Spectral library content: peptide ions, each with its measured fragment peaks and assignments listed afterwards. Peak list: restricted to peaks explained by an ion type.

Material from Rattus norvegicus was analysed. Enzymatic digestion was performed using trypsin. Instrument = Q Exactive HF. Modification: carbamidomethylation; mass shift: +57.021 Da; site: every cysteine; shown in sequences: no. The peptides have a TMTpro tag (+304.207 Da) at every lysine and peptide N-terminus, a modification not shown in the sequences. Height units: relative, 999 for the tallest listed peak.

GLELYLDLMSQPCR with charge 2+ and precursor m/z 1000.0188
136.076,32 Imm-Y | 175.119,83 y(1)+ | 305.214,76 intact tag | 318.123,36 y(2)-NH3+ | 362.236,121 b(1)+ | 415.176,227 y(3)-NH3+ |
432.202,155 y(3)+ | 447.325,56 a(2)+ | 475.320,107 b(2)+ | 560.261,47 y(4)+ | 576.367,79 a(3)+ | 604.362,265 b(3)+ |
647.293,87 y(5)+ | 689.451,33 a(4)+ | 717.447,251 b(4)+ | 778.333,83 y(6)+ | 852.515,43 a(5)+ | 880.509,216 b(5)+ |
891.417,999 y(7)+ | 989.419,28 y(8)-NH3+ | 991.015,74 p-H2O++ | 993.594,95 b(6)+ | 1006.444,169 y(8)+ | 1108.621,371 b(7)+ |
1119.529,164 y(9)+ | 1221.705,113 b(8)+ | 1282.592,232 y(10)+ | 1352.747,65 b(9)+ | 1395.676,260 y(11)+ | 1439.777,31 b(10)+ |
1524.718,157 y(12)+ | 1567.832,32 b(11)+ | 1637.802,86 y(13)+
Reliability: secure

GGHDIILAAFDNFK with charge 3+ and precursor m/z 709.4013
110.071,34 Imm-H | 120.081,69 Imm-F | 185.128,12 internal LA | 227.175,11 internal II | 305.214,32 intact tag | 419.257,18 b(2)+ |
451.320,167 y(1)+ | 528.321,35 a(3)+ | 556.316,92 b(3)+ | 598.388,81 y(2)+ | 653.332,10 b(4)-H2O+ | 671.343,999 b(4)+ |
695.405,14 y(3)-NH3+ | 712.431,108 y(3)+ | 756.432,248 a(5)+ | 784.427,756 b(5)+ | 810.431,24 y(4)-NH3+ | 827.458,115 y(4)+ |
869.516,108 a(6)+ | 879.501,15 b(6)-H2O+ | 897.511,433 b(6)+ | 957.500,17 y(5)-NH3+ | 974.526,101 y(5)+ | 982.601,19 a(7)+ |
1010.595,183 b(7)+ | 1028.537,16 y(6)-NH3+ | 1045.564,77 y(6)+ | 1081.632,108 b(8)+ | 1099.574,14 y(7)-NH3+ | 1116.600,63 y(7)+ |
1152.669,24 b(9)+ | 1229.686,27 y(8)+
Reliability: secure